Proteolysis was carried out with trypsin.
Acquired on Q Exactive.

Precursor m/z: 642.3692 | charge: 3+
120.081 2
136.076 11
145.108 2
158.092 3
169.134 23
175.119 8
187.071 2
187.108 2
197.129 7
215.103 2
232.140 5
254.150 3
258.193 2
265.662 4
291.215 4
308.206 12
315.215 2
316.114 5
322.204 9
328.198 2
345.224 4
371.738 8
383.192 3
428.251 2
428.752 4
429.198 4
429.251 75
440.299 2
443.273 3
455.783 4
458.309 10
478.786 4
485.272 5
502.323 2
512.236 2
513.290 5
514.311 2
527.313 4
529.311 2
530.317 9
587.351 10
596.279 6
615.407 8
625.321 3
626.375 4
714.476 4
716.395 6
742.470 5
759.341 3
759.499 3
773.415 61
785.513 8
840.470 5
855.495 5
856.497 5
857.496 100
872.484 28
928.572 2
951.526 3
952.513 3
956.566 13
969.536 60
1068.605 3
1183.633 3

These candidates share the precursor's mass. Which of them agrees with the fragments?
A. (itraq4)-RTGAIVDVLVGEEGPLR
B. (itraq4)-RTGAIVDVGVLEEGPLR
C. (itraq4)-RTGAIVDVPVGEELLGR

C fits best. b and y ions matched to peaks: 14 for A, 14 for B and 22 for C.

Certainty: 0.99
What each peak is: tag ion (145.108); y1-NH3 (158.092); internal-VP-CO (169.134); y1 (175.119); internal-GE (187.071); internal-VD-CO (187.108); internal-VP (197.129); internal-VD (215.103); y2 (232.140); internal-PVG (254.150); b4 2+ (265.662); internal-GEE (316.114); b5 2+ (322.204); y3-NH3 (328.198); y3 (345.224); b6 2+ (371.738); internal-PVGE (383.192); internal-GEEL (429.198); b7 2+ (429.251); y4-H2O (440.299); y4 (458.309); b8 2+ (478.786); y9 2+ (485.272); a4 (502.323); internal-PVGEE (512.236); b4-NH3 (513.290); b9 2+ (527.313); b4 (530.317); y5 (587.351); internal-PVGEEL (625.321); b5-NH3 (626.375); a6 (714.476); y6 (716.395); b6 (742.470); y7 (773.415); b7-NH3 (840.470); b7 (857.496); y8 (872.484); a8 (928.572); y9-H2O (951.526); y9-NH3 (952.513); b8 (956.566); y9 (969.536); y10 (1068.605); y11 (1183.633)